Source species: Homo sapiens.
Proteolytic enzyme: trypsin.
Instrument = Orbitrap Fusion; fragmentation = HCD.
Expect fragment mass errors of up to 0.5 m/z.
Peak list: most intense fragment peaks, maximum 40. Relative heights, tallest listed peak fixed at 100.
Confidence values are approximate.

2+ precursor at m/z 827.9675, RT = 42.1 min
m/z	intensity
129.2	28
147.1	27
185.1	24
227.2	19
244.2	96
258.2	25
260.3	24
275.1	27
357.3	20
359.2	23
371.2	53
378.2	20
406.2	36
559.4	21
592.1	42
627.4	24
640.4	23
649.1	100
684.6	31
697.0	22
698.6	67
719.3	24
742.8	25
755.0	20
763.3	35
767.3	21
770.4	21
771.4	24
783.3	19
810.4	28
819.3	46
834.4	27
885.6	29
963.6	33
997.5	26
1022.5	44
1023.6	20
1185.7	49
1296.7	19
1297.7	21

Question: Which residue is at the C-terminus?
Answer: K (lysine).

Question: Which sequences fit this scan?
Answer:
  IGAEVYHNLK(+57.02)NVIK (prob. 85%)

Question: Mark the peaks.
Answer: 147.1 -> y1; 260.3 -> y2; 359.2 -> y3; 771.4 -> y6; 885.6 -> y7; 1022.5 -> y8; 1185.7 -> y9; 742.8 -> y12^2; 371.2 -> b4; 770.4 -> b7; 997.5 -> b9; 592.1 -> b10^2; 1296.7 -> b11; 649.1 -> b11^2; 755.0 -> b13^2; 640.4 -> y5-H2O; 698.6 -> b12^2 or y11-H2O^2; 819.3 -> precursor-H2O^2; 1023.6 -> y8 iso1

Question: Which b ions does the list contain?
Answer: b4, b7, b9, b10, b11 and b13.

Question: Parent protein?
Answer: Alpha-enolase (ENO1, P06733), residues 184 to 197.

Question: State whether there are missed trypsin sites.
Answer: It has none.